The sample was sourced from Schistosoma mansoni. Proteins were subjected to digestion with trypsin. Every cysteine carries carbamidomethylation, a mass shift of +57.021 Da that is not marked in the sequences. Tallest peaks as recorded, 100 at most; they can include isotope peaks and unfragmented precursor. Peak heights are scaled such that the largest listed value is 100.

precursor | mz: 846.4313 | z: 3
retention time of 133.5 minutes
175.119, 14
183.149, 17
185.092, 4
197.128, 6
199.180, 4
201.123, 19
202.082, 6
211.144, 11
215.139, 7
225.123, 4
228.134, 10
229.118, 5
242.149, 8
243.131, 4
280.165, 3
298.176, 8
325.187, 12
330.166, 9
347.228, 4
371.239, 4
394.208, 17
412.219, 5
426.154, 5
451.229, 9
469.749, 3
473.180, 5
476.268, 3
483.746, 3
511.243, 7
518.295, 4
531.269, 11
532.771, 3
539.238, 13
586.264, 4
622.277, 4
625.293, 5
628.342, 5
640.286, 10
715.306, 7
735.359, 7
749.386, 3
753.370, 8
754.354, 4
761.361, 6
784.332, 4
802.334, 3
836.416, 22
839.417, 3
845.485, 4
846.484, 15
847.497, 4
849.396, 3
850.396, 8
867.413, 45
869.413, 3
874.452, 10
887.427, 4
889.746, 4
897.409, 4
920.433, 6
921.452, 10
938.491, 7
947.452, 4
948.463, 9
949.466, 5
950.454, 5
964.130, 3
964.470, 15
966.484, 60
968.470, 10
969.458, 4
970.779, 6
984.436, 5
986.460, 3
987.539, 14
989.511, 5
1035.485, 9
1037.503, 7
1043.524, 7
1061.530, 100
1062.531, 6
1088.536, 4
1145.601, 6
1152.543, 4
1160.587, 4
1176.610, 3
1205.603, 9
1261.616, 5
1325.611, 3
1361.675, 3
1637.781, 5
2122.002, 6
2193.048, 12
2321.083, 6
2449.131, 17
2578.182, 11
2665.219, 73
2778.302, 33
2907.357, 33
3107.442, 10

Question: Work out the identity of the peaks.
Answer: y3 +SLK at 347.228, y4 +E at 476.268, y6 +CL at 749.386, y7 +S at 836.416, y8 +Q at 964.470, y9 +P at 1061.530, y9^2 at 531.269, y10 +V at 1160.587, y12 +NS at 1361.675, b4 at 426.154, b5 +L at 539.238, b6 +T at 640.286, b7 +L at 753.370, b8 +N at 867.413, b9 +V at 966.484, b9^2 at 483.746, b11 +PI at 1176.610, y8-NH3 at 947.452, y9-H2O at 1043.524, b6-H2O at 622.277, b7-H2O at 735.359, b8-H2O at 849.396, b8-NH3 at 850.396, b9-H2O at 948.463, a5 at 511.243, a8 at 839.417, a9 at 938.491, PIN internal at 325.187, LES internal at 330.166, PINS internal at 412.219, PQSC internal at 473.180, PQSCL internal at 586.264, PQSCLE internal at 715.306, b9-H2O iso1 at 949.466, y9 iso1 at 1062.531

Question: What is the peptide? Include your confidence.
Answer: AGCHLTLNVPINSVPQSCLESLK, probability 0.99